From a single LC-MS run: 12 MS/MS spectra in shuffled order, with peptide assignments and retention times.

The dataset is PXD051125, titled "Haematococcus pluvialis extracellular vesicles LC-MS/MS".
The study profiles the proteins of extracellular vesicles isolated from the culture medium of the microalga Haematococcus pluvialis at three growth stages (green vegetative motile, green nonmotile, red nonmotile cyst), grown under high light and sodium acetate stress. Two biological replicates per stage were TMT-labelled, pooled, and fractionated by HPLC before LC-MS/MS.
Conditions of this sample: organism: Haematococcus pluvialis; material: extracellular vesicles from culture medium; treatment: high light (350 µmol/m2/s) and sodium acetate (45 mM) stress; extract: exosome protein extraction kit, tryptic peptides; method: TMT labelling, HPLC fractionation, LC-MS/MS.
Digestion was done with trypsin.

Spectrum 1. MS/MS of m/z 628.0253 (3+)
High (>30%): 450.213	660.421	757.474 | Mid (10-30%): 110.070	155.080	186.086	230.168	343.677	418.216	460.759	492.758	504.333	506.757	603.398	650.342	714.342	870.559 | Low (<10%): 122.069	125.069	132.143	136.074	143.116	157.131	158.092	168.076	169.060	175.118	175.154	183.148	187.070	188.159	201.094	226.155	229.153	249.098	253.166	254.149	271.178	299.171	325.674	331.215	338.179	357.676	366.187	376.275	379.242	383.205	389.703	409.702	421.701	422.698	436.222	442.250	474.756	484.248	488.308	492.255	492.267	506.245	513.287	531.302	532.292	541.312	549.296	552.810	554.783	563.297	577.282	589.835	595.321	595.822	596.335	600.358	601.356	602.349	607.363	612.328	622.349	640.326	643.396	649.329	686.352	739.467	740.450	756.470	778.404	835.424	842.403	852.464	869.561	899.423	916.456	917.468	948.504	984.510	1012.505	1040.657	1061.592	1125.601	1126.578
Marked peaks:
376.275,y1 +K(+229.16)
504.333,y2 +Q
603.398,y3 +V
660.421,y4 +G
757.474,y5 +P
379.242,y5 2+
870.559,y6 +L
1040.657,y8 +GL
506.245,b2 +(+229.16)-EM(+15.99)
577.282,b3 +A
714.342,b4 +H
357.676,b4 2+
842.403,b5 +Q
421.701,b5 2+
899.423,b6 +G
450.213,b6 2+
1012.505,b7 +L
506.757,b7 2+
1125.601,b8 +L
563.297,b8 2+
640.326,b10 2+ +PG
643.396,y4-NH3
740.450,y5-NH3
442.250,b2-CH4SO
513.287,b3-CH4SO
650.342,b4-CH4SO
778.404,b5-CH4SO
835.424,b6-CH4SO
948.504,b7-CH4SO
1061.592,b8-CH4SO
554.783,b8-NH3 2+
331.215,a1
549.296,a3
686.352,a4
984.510,a7
622.349,precursor-NH3 3+
155.080,int. PG
158.092,int. QG-CO
186.086,int. QG
254.149,int. PGV
299.171,int. QGL
110.070,immonium H
230.168,tag ion
Assignment: (+229.16)-EM(+15.99)AHQGLLPGVQK(+229.16), 99%
RT: 26.7 min

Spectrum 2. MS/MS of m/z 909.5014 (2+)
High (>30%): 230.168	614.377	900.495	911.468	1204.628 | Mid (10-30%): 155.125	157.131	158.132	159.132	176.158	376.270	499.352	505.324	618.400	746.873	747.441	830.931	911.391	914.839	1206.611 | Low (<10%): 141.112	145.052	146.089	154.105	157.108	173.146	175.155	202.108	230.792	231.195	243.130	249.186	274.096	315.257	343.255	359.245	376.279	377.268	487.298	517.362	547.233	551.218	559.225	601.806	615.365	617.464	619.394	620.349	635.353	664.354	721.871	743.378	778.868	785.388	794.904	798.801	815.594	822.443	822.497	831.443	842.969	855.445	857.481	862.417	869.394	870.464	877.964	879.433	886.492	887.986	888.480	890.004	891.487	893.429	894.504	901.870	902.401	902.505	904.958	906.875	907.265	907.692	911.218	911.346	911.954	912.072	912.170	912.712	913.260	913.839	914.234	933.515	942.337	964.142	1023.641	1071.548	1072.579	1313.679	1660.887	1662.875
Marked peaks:
376.279,y1 +K(+229.16)
505.324,y2 +E
618.400,y3 +I
747.441,y4 +E
933.515,y6 +GE
1204.628,y9 +PSS
343.255,b1 +(+229.16)-I
499.352,b2 +R
614.377,b3 +D
1071.548,b8
1313.679,b10 +EI
721.871,b11 2+ +E
359.245,y1-NH3
315.257,a1
900.495,precursor-H2O 2+
230.168,tag ion
Assignment: (+229.16)-IRDPSSGEEIEK(+229.16), 99%
RT: 21.5 min

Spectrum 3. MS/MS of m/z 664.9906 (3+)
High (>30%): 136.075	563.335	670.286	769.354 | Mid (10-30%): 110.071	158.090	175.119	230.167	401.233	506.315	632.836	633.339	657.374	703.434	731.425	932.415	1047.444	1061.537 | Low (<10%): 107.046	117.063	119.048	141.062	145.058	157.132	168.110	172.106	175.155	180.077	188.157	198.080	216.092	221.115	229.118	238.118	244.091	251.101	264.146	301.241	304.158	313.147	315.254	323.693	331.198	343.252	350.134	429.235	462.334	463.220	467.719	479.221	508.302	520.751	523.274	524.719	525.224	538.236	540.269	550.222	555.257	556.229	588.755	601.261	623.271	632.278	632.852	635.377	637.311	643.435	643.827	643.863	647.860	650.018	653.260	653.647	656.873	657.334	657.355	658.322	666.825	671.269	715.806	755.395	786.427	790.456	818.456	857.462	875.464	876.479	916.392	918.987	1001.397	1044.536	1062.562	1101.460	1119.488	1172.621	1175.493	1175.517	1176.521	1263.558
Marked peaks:
175.119,y1 +R
304.158,y2 +E
221.115,y3 2+ +H
555.257,y4 +N
670.286,y5 +D
769.354,y6 +V
932.415,y7 +Y
1047.444,y8 +D
1175.517,y10 +GA
715.806,y13 2+ +PAS
343.252,b1 +(+229.16)-L
506.315,b2 +Y
563.335,b3 +G
731.425,b5 +PA
818.456,b6 +S
875.464,b7 +G
1061.537,b9 +AD
158.090,y1-NH3
538.236,y4-NH3
653.260,y5-NH3
1101.460,y9-NH3
857.462,b7-H2O
315.254,a1
703.434,a5
790.456,a6
145.058,int. SG
244.091,int. GAD
313.147,int. GPAS
350.134,int. ADY
110.071,immonium H
136.075,immonium Y
230.167,tag ion
1176.521,y10 iso1
Assignment: (+229.16)-LYGPASGADYVDNHER, 99%
RT: 25.5 min

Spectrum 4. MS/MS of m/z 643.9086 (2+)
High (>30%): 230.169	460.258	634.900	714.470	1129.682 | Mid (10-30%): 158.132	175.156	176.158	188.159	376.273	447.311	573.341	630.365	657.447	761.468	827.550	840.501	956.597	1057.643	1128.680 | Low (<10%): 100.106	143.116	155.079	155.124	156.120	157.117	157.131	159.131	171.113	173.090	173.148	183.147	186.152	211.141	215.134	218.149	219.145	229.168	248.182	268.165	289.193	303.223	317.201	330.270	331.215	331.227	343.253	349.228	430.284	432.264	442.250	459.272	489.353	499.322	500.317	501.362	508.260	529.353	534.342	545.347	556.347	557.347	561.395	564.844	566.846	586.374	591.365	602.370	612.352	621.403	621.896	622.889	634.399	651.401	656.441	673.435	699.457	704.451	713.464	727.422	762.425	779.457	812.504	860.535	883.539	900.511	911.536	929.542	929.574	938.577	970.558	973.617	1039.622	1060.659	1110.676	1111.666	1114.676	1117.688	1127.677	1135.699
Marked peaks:
376.273,y1 +K(+229.16)
447.311,y2 +A
657.447,y4 +PL
714.470,y5 +G
827.550,y6 +L
956.597,y7 +E
331.215,b1 +(+229.16)-T
460.258,b2 +E
573.341,b3 +L
630.365,b4 +G
727.422,b5 +P
840.501,b6 +L
911.536,b7 +A
430.284,y2-NH3
349.228,y5-NH3 2+
938.577,y7-H2O
442.250,b2-H2O
612.352,b4-H2O
303.223,a1
432.264,a2
545.347,a3
602.370,a4
812.504,a6
883.539,a7
634.900,precursor-H2O 2+
143.116,int. LG-CO
171.113,int. LG
183.147,int. PL-CO
211.141,int. PL
268.165,int. LGP
230.169,tag ion
Assignment: (+229.16)-TELGPLAK(+229.16), 99%
RT: 32.8 min

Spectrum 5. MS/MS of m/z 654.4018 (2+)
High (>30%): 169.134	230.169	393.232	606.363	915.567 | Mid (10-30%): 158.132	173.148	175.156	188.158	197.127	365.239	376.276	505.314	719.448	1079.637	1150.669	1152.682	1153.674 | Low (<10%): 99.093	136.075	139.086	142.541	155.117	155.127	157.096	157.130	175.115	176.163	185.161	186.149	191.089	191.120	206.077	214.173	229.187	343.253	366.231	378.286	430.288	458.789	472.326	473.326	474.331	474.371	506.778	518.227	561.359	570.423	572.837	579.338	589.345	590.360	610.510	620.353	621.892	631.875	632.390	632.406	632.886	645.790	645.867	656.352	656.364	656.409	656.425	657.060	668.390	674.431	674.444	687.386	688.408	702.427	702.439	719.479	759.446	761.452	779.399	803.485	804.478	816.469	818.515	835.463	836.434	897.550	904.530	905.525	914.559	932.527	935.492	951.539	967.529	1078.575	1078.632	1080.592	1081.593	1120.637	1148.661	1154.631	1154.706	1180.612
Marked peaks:
376.276,y1 +K(+229.16)
505.314,y2 +E
606.363,y3 +T
719.448,y4 +I
818.515,y5 +V
915.567,y6 +P
393.232,b1 +(+229.16)-Y
702.439,b4 +PVI
803.485,b5 +T
932.527,b6 +E
702.427,y4-NH3
897.550,y6-H2O
365.239,a1
561.359,a3
674.444,a4
904.530,a6
136.075,immonium Y
230.169,tag ion
Assignment: (+229.16)-YPVITEK(+229.16), 98%
RT: 31.7 min

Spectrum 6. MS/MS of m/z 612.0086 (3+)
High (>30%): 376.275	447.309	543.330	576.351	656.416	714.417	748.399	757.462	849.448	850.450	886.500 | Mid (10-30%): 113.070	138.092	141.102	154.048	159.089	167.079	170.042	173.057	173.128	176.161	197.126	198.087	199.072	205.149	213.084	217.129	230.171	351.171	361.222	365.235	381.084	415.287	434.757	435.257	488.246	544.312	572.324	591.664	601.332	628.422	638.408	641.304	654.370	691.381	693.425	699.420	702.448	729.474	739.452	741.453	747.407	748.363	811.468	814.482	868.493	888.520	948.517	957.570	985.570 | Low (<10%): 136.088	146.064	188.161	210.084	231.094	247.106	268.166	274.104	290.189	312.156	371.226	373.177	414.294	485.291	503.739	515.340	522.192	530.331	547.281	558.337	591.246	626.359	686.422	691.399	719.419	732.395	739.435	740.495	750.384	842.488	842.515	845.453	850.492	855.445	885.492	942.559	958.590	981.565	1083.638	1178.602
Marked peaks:
376.275,y1 +K(+229.16)
447.309,y2 +A
576.351,y3 +E
691.381,y4 +D
748.399,y5 +G
849.448,y6 +T
948.517,y7 +V
1178.602,y9 +TE
414.294,b2 +(+229.16)-LA
543.330,b3 +E
656.416,b4 +L
757.462,b5 +T
886.500,b6 +E
985.570,b7 +V
558.337,y3-H2O
638.408,b4-H2O
739.452,b5-H2O
868.493,b6-H2O
515.340,a3
628.422,a4
173.057,int. GD
213.084,int. TE-H2O
231.094,int. TE
274.104,int. TGD
230.171,tag ion
Assignment: (+229.16)-LAELTEVTGDEAK(+229.16), 99%
RT: 40.8 min

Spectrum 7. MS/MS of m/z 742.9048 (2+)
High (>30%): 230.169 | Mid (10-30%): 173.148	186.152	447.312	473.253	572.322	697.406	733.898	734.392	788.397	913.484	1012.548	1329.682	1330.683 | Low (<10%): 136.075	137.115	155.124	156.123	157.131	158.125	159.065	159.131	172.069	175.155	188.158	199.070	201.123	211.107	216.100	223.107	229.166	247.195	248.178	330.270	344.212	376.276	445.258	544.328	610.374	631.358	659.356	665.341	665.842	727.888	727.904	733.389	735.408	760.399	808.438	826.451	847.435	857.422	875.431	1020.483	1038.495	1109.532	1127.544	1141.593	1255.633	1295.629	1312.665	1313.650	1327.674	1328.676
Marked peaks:
376.276,y1 +K(+229.16)
447.312,y2 +A
610.374,y3 +Y
697.406,y4 +S
826.451,y5 +E
913.484,y6 +S
1012.548,y7 +V
1141.593,y8 +E
344.212,b1 +(+229.16)-N
473.253,b2 +E
572.322,b3 +V
659.356,b4 +S
788.397,b5 +E
875.431,b6 +S
1038.495,b7 +Y
1109.532,b8 +A
808.438,y5-H2O
857.422,b6-H2O
1020.483,b7-H2O
445.258,a2
544.328,a3
631.358,a4
760.399,a5
847.435,a6
733.898,precursor-H2O 2+
734.392,precursor-NH3 2+
136.075,immonium Y
230.169,tag ion
Assignment: (+229.16)-NEVSESYAK(+229.16), 99%
RT: 18.8 min

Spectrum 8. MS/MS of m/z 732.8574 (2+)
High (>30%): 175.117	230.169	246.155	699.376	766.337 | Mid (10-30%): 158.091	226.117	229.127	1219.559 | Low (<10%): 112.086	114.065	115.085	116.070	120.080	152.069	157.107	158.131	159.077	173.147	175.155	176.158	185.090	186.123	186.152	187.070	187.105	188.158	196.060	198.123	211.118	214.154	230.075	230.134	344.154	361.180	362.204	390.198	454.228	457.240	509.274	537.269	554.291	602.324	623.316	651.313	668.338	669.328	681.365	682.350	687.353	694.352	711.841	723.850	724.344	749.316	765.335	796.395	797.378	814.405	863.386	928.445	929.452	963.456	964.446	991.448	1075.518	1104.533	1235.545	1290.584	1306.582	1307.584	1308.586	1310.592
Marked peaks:
175.117,y1 +R
246.155,y2 +A
361.180,y3 +D
602.324,y5 +QI
699.376,y6 +P
814.405,y7 +D
928.445,y8 +N
1075.518,y9 +F
390.198,b1 +(+229.16)-C(+57.02)
537.269,b2 +F
651.313,b3 +N
766.337,b4 +D
863.386,b5 +P
991.448,b6 +Q
1104.533,b7 +I
1219.559,b8 +D
1290.584,b9 +A
157.107,y1-H2O
158.091,y1-NH3
229.127,y2-NH3
344.154,y3-NH3
457.240,y4-NH3
681.365,y6-H2O
682.350,y6-NH3
796.395,y7-H2O
797.378,y7-NH3
749.316,b4-NH3
362.204,a1
509.274,a2
623.316,a3
963.456,a6
723.850,precursor-H2O 2+
724.344,precursor-NH3 2+
159.077,int. DA-CO
187.070,int. DA
198.123,int. PQ-CO
226.117,int. PQ
230.075,int. ND
454.228,int. DPQI
112.086,immonium R-NH3
120.080,immonium F
230.169,tag ion
929.452,y8 iso1
Assignment: (+229.16)-C(+57.02)FNDPQIDAR, 99%
RT: 24.6 min

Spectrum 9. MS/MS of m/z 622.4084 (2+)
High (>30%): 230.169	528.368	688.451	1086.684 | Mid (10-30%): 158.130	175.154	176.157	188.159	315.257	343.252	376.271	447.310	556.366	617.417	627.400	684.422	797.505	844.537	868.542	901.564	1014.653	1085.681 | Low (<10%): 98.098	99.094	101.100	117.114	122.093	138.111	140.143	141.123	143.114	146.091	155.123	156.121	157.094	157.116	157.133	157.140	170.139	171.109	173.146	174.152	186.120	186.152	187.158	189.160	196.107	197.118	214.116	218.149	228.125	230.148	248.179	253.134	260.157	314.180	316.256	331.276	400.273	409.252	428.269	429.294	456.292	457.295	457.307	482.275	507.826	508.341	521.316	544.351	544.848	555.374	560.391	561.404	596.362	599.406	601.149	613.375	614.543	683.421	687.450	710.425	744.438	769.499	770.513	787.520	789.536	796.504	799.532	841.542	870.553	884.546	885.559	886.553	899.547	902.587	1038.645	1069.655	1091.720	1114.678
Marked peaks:
376.271,y1 +K(+229.16)
447.310,y2 +A
560.391,y3 +L
617.417,y4 +G
688.451,y5 +A
787.520,y6 +V
844.537,y7 +G
901.564,y8 +G
343.252,b1 +(+229.16)-L
400.273,b2 +G
457.295,b3 +G
556.366,b4 +V
627.400,b5 +A
684.422,b6 +G
797.505,b7 +L
868.542,b8 +A
599.406,y4-H2O
884.546,y8-NH3
315.257,a1
528.368,a4
214.116,int. GGV
230.169,tag ion
Assignment: (+229.16)-LGGVAGLAK(+229.16), 99%
RT: 35.5 min

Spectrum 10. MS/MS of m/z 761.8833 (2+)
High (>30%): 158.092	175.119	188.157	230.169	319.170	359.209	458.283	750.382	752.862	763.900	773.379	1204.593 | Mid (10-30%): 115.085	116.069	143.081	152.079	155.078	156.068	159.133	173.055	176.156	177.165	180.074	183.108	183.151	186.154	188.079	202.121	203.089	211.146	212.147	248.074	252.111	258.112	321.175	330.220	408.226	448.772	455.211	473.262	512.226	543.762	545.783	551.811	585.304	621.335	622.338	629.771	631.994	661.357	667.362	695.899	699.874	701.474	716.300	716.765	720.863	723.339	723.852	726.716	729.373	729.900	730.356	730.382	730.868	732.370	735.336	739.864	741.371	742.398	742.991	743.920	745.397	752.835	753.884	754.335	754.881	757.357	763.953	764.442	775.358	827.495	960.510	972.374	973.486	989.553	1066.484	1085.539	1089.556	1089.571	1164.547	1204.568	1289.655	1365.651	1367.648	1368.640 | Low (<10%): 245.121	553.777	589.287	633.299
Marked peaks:
175.119,y1 +R
319.170,y3 +GS
773.379,y7
1164.547,y10 +VYE
359.209,b1 +(+229.16)-E
458.283,b2 +V
621.335,b3 +Y
750.382,b4 +E
960.510,b6 +PL
1089.571,b7 +E
1204.593,b8 +D
158.092,y1-NH3
245.121,y2-NH3
732.370,b4-H2O
752.862,precursor-H2O 2+
455.211,int. PLED
230.169,tag ion
Assignment: (+229.16)-EVYEPLEDGSR, 99%
RT: 27.0 min

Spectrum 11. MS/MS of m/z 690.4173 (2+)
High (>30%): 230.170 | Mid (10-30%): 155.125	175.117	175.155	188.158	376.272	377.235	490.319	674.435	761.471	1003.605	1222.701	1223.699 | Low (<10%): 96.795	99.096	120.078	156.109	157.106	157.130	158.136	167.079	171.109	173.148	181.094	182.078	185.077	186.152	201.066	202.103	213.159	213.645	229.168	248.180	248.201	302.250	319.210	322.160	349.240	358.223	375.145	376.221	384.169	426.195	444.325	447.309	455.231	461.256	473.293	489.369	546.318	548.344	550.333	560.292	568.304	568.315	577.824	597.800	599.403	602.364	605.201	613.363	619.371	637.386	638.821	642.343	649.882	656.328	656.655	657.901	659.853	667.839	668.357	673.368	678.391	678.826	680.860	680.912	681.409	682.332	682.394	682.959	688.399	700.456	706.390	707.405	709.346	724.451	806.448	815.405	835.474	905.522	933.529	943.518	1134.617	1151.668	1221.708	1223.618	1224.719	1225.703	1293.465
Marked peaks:
376.272,y1 +K(+229.16)
447.309,y2 +A
674.435,y4 +QV
761.471,y5 +S
1003.605,y7 +IE
377.235,b1 +(+229.16)-F
490.319,b2 +I
619.371,b3 +E
706.390,b4 +S
933.529,b6 +QV
349.240,a1
905.522,a6
681.409,precursor-H2O 2+
120.078,immonium F
230.170,tag ion
Assignment: (+229.16)-FIESQVAK(+229.16), 90%
RT: 32.3 min

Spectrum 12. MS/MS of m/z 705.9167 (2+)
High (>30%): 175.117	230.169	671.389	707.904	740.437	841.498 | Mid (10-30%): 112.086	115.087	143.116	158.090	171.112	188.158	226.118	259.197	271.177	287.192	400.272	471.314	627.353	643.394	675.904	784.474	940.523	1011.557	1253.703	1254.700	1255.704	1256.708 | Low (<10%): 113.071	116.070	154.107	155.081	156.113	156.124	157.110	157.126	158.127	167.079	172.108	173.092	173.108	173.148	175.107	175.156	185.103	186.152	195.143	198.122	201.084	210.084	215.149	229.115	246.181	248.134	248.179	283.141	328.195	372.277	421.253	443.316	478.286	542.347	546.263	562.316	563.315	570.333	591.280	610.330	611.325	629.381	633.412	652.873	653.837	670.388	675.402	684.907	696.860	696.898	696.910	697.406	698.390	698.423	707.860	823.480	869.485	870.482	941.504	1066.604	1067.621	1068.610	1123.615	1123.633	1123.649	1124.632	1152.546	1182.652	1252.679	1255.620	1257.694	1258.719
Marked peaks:
175.117,y1 +R
570.333,y5
627.353,y6 +G
740.437,y7 +L
869.485,y8 +E
940.523,y9 +A
1011.557,y10 +A
1124.632,y11 +L
287.192,b1 +(+229.16)-G
400.272,b2 +L
471.314,b3 +A
542.347,b4 +A
671.389,b5 +E
784.474,b6 +L
841.498,b7 +G
1066.604,b9 +PQ
1123.633,b10 +G
157.110,y1-H2O
158.090,y1-NH3
271.177,y2-NH3
328.195,y3-NH3
610.330,y6-NH3
823.480,b7-H2O
259.197,a1
372.277,a2
443.316,a3
643.394,a5
696.910,precursor-H2O 2+
697.406,precursor-NH3 2+
143.116,int. LG-CO
155.081,int. GP
171.112,int. LG
173.092,int. AE-CO
198.122,int. PQ-CO
201.084,int. AE
226.118,int. PQ
283.141,int. GPQ
112.086,immonium R-NH3
230.169,tag ion
Assignment: (+229.16)-GLAAELGPQGIR, 99%
RT: 34.3 min